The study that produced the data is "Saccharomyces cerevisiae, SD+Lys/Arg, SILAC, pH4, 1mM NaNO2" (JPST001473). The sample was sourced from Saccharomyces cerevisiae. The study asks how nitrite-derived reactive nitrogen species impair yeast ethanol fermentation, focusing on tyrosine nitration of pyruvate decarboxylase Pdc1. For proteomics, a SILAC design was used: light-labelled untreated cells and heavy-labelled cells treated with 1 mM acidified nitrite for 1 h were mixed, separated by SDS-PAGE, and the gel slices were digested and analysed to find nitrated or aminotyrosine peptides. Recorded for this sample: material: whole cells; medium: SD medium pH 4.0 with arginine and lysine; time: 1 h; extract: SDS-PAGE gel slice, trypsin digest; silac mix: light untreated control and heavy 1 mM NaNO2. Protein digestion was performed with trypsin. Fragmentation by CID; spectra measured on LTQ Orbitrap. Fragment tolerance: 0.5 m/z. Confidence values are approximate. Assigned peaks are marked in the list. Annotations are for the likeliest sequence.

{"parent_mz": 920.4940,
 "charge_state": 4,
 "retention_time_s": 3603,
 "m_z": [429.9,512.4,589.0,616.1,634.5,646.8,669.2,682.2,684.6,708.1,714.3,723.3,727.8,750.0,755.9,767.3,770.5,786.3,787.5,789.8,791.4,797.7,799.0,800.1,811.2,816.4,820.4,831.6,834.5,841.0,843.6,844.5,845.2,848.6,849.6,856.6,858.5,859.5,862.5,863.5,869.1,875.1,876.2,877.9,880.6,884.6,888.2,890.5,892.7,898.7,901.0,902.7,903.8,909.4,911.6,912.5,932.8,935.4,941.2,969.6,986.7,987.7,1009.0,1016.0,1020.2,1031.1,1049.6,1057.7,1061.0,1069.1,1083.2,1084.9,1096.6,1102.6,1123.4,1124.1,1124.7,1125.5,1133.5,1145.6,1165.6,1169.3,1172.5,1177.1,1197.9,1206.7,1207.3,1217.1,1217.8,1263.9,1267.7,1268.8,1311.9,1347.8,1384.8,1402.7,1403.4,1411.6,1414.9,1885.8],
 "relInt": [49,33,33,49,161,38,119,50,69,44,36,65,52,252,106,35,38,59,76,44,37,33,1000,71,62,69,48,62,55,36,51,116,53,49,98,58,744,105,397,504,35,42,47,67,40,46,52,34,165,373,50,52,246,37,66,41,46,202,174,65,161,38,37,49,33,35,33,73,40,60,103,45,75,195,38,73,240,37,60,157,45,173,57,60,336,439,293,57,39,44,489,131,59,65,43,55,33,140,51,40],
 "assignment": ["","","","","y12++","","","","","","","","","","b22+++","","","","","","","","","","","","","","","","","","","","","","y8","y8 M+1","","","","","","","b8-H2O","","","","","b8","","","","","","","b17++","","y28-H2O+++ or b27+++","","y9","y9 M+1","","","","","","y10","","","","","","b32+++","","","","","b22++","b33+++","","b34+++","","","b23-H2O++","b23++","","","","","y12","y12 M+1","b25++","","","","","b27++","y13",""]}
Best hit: IIVFPRDGKAPEAEQVLSAAATFPIAQPATDVEAR
Certainty: 0.90
Modified residues: none
Precursor mass error: +1.4 ppm
Share of listed intensity explained: 38%
Backbone bonds with an ion: 10 of 34
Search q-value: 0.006
Source protein: Large ribosomal subunit protein eL13B (RPL13B, P40212)